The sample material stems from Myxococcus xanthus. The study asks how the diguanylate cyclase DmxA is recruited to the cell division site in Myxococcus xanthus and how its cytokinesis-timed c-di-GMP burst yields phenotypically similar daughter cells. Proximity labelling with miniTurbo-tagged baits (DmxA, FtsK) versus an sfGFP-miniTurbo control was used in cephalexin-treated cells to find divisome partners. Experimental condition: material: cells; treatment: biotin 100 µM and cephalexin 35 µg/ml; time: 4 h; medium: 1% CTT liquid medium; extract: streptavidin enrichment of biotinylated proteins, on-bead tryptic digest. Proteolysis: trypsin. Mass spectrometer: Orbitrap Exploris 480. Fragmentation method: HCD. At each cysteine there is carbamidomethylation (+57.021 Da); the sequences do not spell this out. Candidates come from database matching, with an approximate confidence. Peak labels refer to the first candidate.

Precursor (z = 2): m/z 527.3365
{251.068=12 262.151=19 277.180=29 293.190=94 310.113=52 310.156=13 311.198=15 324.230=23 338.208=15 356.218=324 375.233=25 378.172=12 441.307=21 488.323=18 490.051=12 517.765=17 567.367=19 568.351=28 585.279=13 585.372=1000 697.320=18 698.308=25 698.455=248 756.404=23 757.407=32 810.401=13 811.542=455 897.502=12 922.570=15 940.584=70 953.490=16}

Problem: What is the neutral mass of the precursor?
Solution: First m/z − 1.00728, then × 2: 1052.658 Da.

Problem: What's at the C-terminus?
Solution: Arginine, i.e. R.

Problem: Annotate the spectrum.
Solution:
262.151 y2
293.190 y5^2
324.230 int(LLP)
338.208 b3-H2O
356.218 b3
375.233 y3
488.323 y4
567.367 y5-H2O
568.351 y5-NH3
585.372 y5
698.455 y6
811.542 y7
922.570 y8-H2O
940.584 y8

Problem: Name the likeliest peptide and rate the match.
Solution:
1. LELLPLLSR, probability 0.99

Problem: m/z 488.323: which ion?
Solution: That peak, m/z 488.323, is y4: the last 4 residues (LLSR), charge 1+.

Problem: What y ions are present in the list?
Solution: y2, y3, y4, y5, y6, y7 and y8.

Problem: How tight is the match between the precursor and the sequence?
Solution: Theory gives m/z 527.3370; the error is then -0.9 ppm.